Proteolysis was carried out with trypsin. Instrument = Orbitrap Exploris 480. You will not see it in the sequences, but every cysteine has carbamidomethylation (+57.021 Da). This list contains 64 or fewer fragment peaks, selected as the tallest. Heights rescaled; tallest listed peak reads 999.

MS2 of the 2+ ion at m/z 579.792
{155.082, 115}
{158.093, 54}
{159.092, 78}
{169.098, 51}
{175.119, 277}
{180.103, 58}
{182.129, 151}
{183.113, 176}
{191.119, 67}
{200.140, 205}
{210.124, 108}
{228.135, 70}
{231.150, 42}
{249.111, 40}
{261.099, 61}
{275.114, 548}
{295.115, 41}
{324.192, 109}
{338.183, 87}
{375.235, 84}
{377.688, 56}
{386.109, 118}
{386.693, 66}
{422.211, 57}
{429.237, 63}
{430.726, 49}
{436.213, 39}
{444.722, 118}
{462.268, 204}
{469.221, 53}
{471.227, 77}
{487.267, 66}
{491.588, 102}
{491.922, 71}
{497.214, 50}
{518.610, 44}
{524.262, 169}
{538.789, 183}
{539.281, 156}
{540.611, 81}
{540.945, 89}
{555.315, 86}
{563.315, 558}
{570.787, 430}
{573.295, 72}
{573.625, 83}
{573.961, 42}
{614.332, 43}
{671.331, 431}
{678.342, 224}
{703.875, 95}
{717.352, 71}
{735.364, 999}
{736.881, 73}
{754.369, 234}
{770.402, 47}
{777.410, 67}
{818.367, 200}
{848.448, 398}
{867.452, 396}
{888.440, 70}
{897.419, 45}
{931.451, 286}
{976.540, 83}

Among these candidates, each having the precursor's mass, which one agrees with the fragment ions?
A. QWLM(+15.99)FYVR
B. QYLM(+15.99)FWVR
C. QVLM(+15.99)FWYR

The answer is C.

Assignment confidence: almost certain
Marked peaks:
ion	m/z
y1-NH3	158.093
imm W	159.092
y1	175.119
a2	200.140
b2-H2O	210.124
b2	228.135
b3-NH3	324.192
y2	338.183
b4-NH3	471.227
y3	524.262
parent-H2O(2+)	570.787
y4	671.331
y5-CH4SO	754.369
y5	818.367
y6-CH4SO	867.452
y6	931.451